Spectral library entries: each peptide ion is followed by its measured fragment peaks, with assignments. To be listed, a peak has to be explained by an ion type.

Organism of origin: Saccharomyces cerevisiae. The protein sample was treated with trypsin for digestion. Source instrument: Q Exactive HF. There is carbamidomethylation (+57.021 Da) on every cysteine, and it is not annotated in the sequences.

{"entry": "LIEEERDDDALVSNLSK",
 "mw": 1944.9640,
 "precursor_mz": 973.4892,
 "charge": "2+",
 "msms": [[147.113,9,"y1"],[199.180,29,"a2"],[202.081,7,"int. SN"],[227.175,10,"b2"],[234.145,36,"y2"],[315.166,8,"int. SNL"],[347.229,12,"y3"],[461.271,8,"y4"],[548.305,26,"y5"],[593.765,8,"b10++"],[647.374,8,"y6"],[1000.463,25,"b8"],[1115.485,94,"b9"],[1186.525,100,"b10"],[1271.604,28,"a11"],[1299.605,58,"b11"],[1370.675,33,"a12"],[1398.679,34,"b12"],[1467.694,10,"b13-H2O"],[1573.724,7,"y14-NH3"],[1599.747,14,"b14"]]}
Chance of being right: 0.99

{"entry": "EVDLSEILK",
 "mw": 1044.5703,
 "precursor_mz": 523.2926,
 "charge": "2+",
 "msms": [[84.081,7,"K-NH3 immonium"],[86.097,100,"L/I immonium"],[102.055,7,"a1"],[129.102,10,"y1-H2O"],[147.113,12,"y1"],[199.180,8,"int. IL-CO"],[201.123,61,"a2"],[211.108,9,"b2-H2O"],[217.082,9,"int. SE"],[227.175,6,"int. IL"],[229.118,14,"b2"],[243.134,10,"int. EI"],[260.197,10,"y2"],[316.150,3,"a3"],[326.134,4,"b3-H2O"],[330.167,12,"int. LSE"],[344.145,5,"b3"],[373.280,5,"y3"],[443.248,2,"int. LSEI"],[445.192,3,"int. DLSE"],[502.323,1,"y4"],[589.357,12,"y5"],[702.442,1,"y6"],[817.466,6,"y7"]]}
Chance of being right: 0.99